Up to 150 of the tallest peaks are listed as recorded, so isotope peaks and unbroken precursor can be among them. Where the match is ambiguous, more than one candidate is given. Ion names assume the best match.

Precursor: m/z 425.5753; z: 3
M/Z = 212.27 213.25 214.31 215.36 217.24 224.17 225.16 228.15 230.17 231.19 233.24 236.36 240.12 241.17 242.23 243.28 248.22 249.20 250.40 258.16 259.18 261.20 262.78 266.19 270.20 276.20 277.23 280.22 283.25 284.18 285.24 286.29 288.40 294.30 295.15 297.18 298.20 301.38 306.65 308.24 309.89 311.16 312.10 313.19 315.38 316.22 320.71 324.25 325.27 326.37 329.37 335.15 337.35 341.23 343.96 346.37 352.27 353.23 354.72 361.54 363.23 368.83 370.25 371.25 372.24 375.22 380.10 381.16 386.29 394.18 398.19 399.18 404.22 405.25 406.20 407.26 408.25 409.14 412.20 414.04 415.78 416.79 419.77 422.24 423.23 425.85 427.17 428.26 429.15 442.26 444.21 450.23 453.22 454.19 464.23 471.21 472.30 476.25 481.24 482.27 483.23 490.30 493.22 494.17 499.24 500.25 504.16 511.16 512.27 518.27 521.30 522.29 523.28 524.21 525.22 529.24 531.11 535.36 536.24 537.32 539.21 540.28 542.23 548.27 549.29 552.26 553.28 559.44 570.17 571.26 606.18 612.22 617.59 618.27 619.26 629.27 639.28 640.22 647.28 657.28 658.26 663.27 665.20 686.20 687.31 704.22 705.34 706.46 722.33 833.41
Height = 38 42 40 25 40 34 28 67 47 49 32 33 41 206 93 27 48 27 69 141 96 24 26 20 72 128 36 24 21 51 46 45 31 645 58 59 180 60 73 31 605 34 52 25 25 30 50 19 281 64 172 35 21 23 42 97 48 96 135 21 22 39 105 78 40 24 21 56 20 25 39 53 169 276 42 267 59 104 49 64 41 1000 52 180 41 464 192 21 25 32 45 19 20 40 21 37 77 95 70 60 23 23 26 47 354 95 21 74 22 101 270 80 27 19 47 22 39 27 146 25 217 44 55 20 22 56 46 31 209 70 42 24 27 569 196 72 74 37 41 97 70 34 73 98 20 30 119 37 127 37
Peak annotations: 294.30 = y2 +FK, 422.24 = y3 +Q, 521.30 = y4 +V, 618.27 = y5 +P, 309.89 = y5^2+, 705.34 = y6 +S, 370.25 = b3 +KIQ, 499.24 = b4 +E, 570.17 = b5 +A, 657.28 = b6 +S, 329.37 = b6^2+, 404.22 = y3-H2O, 353.23 = y6^2+ or b3-NH3, 423.23 = y3 iso1, 500.25 = b4 iso1, 522.29 = y4 iso1, 571.26 = b5 iso1, 619.26 = y5 iso1, 706.46 = y6 iso1
Leading candidate: KIQEASPVQFK - 0.99
Molecular formula: C58H95N15O17
Theoretical neutral mass: 1273.7030 Da
Mass error: +0.8 ppm
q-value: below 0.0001
Taxon: Bacillus subtilis
Observed mass: 1273.704 Da
Order not shown by the fragments: K1-Q3, F10-K11

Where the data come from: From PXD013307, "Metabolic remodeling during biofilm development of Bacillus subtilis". The sample was obtained from Bacillus subtilis subsp. subtilis NCIB 3610 = ATCC 6051 = DSM 10. Recorded for this sample: strain: NCIB 3610; material: pellicle biofilm cells; time: 32 h. Protease used: trypsin. For these spectra the fragmentation method was HCD. Low-resolution MS/MS; allow 0.5 m/z on fragment masses.